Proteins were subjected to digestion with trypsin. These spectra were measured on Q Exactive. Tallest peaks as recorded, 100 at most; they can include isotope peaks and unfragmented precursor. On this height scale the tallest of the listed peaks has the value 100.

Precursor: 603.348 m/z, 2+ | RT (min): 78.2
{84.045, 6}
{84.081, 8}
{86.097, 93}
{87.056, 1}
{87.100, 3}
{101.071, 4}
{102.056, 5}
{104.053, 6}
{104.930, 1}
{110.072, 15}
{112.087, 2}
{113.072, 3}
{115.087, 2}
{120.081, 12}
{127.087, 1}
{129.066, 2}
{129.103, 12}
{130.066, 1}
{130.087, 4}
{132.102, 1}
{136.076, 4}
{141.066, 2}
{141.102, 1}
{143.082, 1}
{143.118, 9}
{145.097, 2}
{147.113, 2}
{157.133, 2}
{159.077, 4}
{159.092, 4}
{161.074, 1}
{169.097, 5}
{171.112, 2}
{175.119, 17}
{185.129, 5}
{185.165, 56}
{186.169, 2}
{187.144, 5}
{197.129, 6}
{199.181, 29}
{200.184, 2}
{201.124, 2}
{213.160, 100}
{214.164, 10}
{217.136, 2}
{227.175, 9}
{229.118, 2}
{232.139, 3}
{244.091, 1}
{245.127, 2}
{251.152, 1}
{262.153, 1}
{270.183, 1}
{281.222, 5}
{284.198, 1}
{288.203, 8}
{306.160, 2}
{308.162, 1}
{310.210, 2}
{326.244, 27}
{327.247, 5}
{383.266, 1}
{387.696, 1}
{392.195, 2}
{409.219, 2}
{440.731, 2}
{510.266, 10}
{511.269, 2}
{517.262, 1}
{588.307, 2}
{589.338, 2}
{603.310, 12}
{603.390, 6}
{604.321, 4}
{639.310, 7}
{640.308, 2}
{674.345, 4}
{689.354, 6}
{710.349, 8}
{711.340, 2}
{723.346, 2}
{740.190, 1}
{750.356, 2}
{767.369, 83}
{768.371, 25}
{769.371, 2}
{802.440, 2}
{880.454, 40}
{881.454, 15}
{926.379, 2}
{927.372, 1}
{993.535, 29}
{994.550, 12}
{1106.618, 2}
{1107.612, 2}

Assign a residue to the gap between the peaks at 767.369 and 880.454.
Spacing 113.085 -> leucine or isoleucine (L/I), residue mass 113.084.

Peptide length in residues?
Residues: 11.

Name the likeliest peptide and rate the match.
VLLIGAETFSR
Confidence in the match: very high, 99%
Not ruled out: none in contention

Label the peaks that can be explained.
  84.045 immonium E-H2O
  86.097 immonium L/I
  87.100 immonium L/I isotope
  101.071 internal GA-CO
  102.056 immonium E
  112.087 immonium R-NH3
  120.081 immonium F
  129.066 internal GA
  143.118 internal IG-CO
  171.112 internal IG
  175.119 y1
  185.165 a2
  186.169 a2 isotope
  199.181 internal LL-CO
  200.184 internal LL-CO isotope
  213.160 b2
  214.164 b2 isotope
  227.175 internal LL
  245.127 y2-NH3
  262.153 y2
  284.198 internal LIG
  326.244 b3
  327.247 b3 isotope
  392.195 y3-NH3
  409.219 y3
  440.731 y8++
  510.266 y4
  511.269 y4 isotope
  639.310 y5
  640.308 y5 isotope
  710.349 y6
  767.369 y7
  768.371 y7 isotope
  769.371 y7 2nd isotope
  880.454 y8
  881.454 y8 isotope
  993.535 y9
  1106.618 y10
  1107.612 y10 isotope

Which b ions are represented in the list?
b2 and b3.

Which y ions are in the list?
y1, y2, y3, y4, y5, y6, y7, y8, y9 and y10.